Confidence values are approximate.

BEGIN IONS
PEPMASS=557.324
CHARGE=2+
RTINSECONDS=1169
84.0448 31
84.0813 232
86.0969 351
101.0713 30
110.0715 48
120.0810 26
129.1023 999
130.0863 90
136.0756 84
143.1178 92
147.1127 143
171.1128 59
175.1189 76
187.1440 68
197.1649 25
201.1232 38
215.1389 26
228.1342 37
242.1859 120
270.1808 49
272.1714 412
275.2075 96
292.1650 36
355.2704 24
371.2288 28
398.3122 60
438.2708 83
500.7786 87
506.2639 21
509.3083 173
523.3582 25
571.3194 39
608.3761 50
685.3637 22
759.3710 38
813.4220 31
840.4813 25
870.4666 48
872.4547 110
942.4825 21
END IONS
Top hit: IKLC(+47.98)VAYKK
Confidence: 0.90
Modifications: trioxidation on C4; Formula: C50H88N12O14S; Monoisotopic mass: 1112.6264 Da; Share of listed intensity explained: 67%; Bonds covered: 8 of 8; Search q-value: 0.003; Organism: Acetivibrio thermocellus; Measured neutral mass: 1112.633 Da; Order not shown by the fragments: none
Peak labels:
imm(K-17): 84.0813
imm(L/I): 86.0969
y1-18: 129.1023
y1-17: 130.0863
imm(Y): 136.0756
y1: 147.1127
b2: 242.1859
y2: 275.2075
b3: 355.2704
y3: 438.2708
y8^2: 500.7786
b4: 506.2639
y4: 509.3083
y5: 608.3761
y6: 759.3710
y7: 872.4547

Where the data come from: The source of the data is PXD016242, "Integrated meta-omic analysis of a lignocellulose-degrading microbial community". Experimental condition: organism: SEM1b microbial consortium (Ruminiclostridium thermocellum, Coprothermobacter proteolyticus, Methanothermobacter thermautotrophicus and others); material: cells from culture; medium: spruce cellulose medium; time: 23 h. The proteins underwent trypsin digestion. Data were collected with HCD fragmentation on Q Exactive.